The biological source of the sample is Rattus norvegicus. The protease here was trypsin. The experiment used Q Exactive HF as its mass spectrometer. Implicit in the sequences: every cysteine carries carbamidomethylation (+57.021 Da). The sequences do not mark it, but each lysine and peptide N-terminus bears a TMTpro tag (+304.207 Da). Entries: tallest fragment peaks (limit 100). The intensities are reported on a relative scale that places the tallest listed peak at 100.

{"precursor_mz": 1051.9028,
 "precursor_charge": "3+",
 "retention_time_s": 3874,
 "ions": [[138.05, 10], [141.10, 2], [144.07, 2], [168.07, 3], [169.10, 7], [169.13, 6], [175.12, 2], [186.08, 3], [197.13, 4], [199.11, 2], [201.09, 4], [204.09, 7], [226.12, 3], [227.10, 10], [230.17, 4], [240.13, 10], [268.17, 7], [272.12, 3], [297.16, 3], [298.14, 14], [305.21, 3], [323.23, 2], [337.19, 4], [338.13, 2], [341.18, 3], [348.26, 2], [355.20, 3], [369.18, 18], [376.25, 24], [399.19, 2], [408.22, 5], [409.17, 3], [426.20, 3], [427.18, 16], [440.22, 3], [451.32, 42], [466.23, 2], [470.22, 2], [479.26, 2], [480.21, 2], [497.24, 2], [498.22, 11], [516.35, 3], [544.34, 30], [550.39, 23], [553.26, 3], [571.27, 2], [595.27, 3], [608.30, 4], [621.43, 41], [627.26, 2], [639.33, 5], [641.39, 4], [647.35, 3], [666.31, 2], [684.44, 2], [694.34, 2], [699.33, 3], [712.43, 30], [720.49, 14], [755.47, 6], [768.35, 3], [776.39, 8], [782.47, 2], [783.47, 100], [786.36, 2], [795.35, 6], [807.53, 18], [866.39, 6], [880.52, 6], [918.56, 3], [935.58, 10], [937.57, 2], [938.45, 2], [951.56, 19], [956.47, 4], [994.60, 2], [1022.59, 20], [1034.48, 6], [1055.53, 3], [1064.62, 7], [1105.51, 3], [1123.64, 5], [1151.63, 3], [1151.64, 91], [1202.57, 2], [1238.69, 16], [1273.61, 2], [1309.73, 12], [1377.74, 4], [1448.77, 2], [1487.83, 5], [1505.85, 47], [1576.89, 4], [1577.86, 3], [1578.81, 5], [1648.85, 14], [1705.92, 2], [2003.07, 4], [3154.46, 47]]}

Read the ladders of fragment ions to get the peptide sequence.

For the precursor at m/z 1051.9028 in charge state 3+, the neutral mass is 3152.687 Da.

For the y series, read from the C-terminus and start from water plus a proton (19.018):
y1 451.32: +432.30 = K(+304.21)
y2 550.39: +99.07 = V
y3 621.43: +71.04 = A
y4 720.49: +99.06 = V
y5 807.53: +87.04 = S
y6 935.58: +128.05 = Q
y7 1064.62: +129.04 = E
y9 1238.69: +174.07 = a gap consistent with S + S
y10 1309.73: +71.04 = A
y12 1505.85: +196.12 = a gap (could be P + V, in either order)
y13 1576.89: +71.04 = A
y14 1705.92: +129.03 = E
Final y -> MH+: 1447.77 = an unresolved gap

From a start of one proton (1.007), the b ions read from the N-terminal end:
b1 376.25: +375.24 = A with the terminal +304.21
b3 544.34: +168.09 = a gap (could be A + P, in either order)
b4 641.39: +97.05 = P
b5 712.43: +71.04 = A
b6 783.47: +71.04 = A
b7 880.52: +97.05 = P
b8 951.56: +71.04 = A
b9 1022.59: +71.03 = A
b10 1151.64: +129.05 = E
b12 1377.74: +226.10 = a gap (could be E + P, in either order)
b13 1448.77: +71.03 = A
b15 1648.85: +200.08 = a gap (could be A + E, in either order)

Combined: A(168.09 Da)PAAPAAE(226.10 Da)AEA(196.12 Da)A(174.07 Da)EQSVAVK. These steps give only the mass of each gap.

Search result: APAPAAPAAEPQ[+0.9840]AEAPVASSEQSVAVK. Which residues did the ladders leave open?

168.09 Da is PA, whose residues add up to 168.090.
226.10 Da is PQ[+0.9840], whose residues add up to 226.095.
196.12 Da is PV, whose residues add up to 196.121.
174.07 Da is SS, whose residues add up to 174.064.
Its calculated mass is 3152.685 Da, and the precursor gives 3152.687.

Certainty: 95%
Assigned peaks:
PA-CO internal: 141.10
PA internal: 169.10
PV-CO internal: 169.13
PV internal: 197.13
EP-CO internal: 199.11
AE internal: 201.09
EP internal: 227.10
APA internal: 240.13
APV internal: 268.17
AAE internal: 272.12
AEP internal: 298.14
intact tag: 305.21
PAPA internal: 337.19
a1: 348.26
PVAS internal: 355.20
PAAE internal: 369.18
b1: 376.25
PAPAA internal: 408.22
AEPQ[+0.9840] internal: 427.18
y1: 451.32
PAAEP internal: 466.23
PAAPAA internal: 479.26
PQ[+0.9840]AEA internal: 498.22
a3: 516.35
b3: 544.34
y2: 550.39
PVASSE internal: 571.27
PAAEPQ[+0.9840] internal: 595.27
y3: 621.43
b4: 641.39
a5: 684.44
b5: 712.43
y4: 720.49
a6: 755.47
b6: 783.47
y5: 807.53
b7: 880.52
y6-NH3: 918.56
y6: 935.58
b8: 951.56
a9: 994.60
b9: 1022.59
y7: 1064.62
a10: 1123.64
b10: 1151.64
y9: 1238.69
y10: 1309.73
b12: 1377.74
b13: 1448.77
y12-H2O: 1487.83
y12: 1505.85
y13: 1576.89
b15: 1648.85
y14: 1705.92